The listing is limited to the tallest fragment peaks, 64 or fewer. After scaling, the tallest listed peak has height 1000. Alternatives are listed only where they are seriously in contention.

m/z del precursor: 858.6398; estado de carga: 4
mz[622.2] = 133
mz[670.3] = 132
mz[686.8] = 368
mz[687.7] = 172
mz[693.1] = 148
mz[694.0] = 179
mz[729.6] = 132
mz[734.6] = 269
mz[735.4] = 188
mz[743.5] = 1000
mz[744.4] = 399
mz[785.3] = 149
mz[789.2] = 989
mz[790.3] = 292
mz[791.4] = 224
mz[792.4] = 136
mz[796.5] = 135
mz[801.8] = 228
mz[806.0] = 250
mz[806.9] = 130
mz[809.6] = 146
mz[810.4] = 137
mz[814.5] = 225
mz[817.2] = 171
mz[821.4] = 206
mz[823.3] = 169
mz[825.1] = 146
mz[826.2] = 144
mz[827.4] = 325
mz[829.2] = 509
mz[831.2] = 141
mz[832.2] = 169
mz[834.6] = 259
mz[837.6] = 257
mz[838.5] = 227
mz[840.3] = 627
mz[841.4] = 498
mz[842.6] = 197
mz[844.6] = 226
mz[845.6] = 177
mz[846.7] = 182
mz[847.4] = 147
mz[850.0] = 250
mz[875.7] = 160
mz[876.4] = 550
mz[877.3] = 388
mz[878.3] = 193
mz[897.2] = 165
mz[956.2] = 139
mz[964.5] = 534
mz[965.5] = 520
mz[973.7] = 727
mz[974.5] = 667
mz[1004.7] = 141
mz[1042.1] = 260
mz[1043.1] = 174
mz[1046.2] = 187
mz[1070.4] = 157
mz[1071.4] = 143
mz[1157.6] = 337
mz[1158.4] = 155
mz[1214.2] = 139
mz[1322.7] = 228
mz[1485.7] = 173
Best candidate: GKQADVADQQTTELPAENGETENQSPASEEEK picked at isotope +1, toss-up, 60%; else GKQADVADQQTTELPAEN(deam)GETENQSPASEEEK, long shot, 20%; else anything else, long shot, 20%
A deamidated peptide is hard to tell from a heavier isotope of the unmodified one.
Peak assignments under the best match:
| m/z | ion |
|---|---|
| 789.2 | y7 |
| 876.4 | y8 |
| 973.7 | y18(2+) |
| 670.3 | b7 |
| 785.3 | b8 |
| 686.8 | b13(2+) |
| 1485.7 | b14 |
| 743.5 | b14(2+) |
| 827.4 | b16(2+) |
| 1042.1 | b20(2+) |
| 1214.2 | b23(2+) |
| 790.3 | y7 13C |
| 877.3 | y8 13C |

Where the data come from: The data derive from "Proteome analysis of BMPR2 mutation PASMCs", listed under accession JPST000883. organism=Mus musculus. Sample details: material: pulmonary artery smooth muscle cells; genotype: BMPR2 mutant, PERK conditional knockout; treatment: hypoxia. Peptides were produced with trypsin as the protease. Note that the instrument was Orbitrap Fusion ETD. Low-resolution MS/MS; allow 0.5 m/z on fragment masses.